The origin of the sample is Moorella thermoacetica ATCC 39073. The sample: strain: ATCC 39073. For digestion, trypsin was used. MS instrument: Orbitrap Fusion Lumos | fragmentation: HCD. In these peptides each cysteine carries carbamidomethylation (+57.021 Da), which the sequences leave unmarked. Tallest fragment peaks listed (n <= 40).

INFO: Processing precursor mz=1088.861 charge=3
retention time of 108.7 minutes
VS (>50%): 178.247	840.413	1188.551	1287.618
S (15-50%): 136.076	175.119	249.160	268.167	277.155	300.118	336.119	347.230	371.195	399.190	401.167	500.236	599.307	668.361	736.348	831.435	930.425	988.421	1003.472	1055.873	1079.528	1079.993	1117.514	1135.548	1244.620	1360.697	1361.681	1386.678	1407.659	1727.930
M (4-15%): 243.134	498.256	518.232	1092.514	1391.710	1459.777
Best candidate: YGDVTVTLGGESTVTPSDVVVANYGDYSASLK 90%
Mods: none; Molecular formula: C143H222N34O53; Calculated monoisotopic mass: 3263.5721 Da; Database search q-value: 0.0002; Protein match: Copper amine oxidase-like protein (Moth_2343, Q2RG10); Taxon: Moorella thermoacetica; Neutral mass: 3263.561 Da; Order not fixed by the main ion series: Y1-D3, V4-T7, L8-E11, S12-V19, G25-D26, Y27-A29, S30-K32
Fragment annotation: imm(Y) = 136.076, internal PSD = 300.118, b3 = 336.119, y3 = 347.230, internal PSDV = 399.190, internal TPSD = 401.167, internal PSDVV = 498.256, y6 = 668.361, b7 = 736.348, y8 = 840.413, y9 = 1003.472, b11 = 1092.514, y10 = 1117.514, y11 = 1188.551, y12 = 1287.618, y13 = 1386.678